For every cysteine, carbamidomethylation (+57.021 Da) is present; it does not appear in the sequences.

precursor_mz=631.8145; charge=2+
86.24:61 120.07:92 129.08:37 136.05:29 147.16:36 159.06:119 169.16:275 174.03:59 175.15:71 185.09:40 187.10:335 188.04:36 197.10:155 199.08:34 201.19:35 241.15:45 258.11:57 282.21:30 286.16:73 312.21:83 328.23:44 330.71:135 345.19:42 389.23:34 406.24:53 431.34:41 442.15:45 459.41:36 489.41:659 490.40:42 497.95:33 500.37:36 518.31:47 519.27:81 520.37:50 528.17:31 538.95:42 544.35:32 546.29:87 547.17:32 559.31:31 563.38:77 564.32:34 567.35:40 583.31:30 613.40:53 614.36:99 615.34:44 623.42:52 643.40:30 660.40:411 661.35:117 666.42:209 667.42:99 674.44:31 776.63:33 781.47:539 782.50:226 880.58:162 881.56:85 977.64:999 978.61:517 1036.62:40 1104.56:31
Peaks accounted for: 175.15 = y1 +R; 406.24 = y3 +CA; 519.27 = y4 +L; 666.42 = y5 +F; 781.47 = y6 +D; 880.58 = y7 +V; 977.64 = y8 +P; 489.41 = y8++; 538.95 = y9++ +V; 187.10 = b2 +DA; 286.16 = b3 +V; 389.23 = y3-NH3; 169.16 = b2-H2O; 159.06 = a2; 258.11 = a3; 86.24 = L/I immonium; 120.07 = F immonium; 667.42 = y5 iso1; 782.50 = y6 iso1; 881.56 = y7 iso1; 978.61 = y8 iso1
Top hit: DAVPVDFLCAR (confidence 0.99)
Elemental formula: C55H87N15O17S; Theoretical neutral mass: 1261.6125 Da; Error: +1.5 ppm; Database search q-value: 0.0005; Organism: Toxoplasma gondii; Observed mass: 1261.614 Da; Residues the ladder does not order: D1-A2, C9-A10

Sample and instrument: Sample origin: Toxoplasma gondii. Peptides were generated by digestion with trypsin. Instrument: Orbitrap Eclipse. Low-resolution MS/MS; allow 0.5 m/z on fragment masses.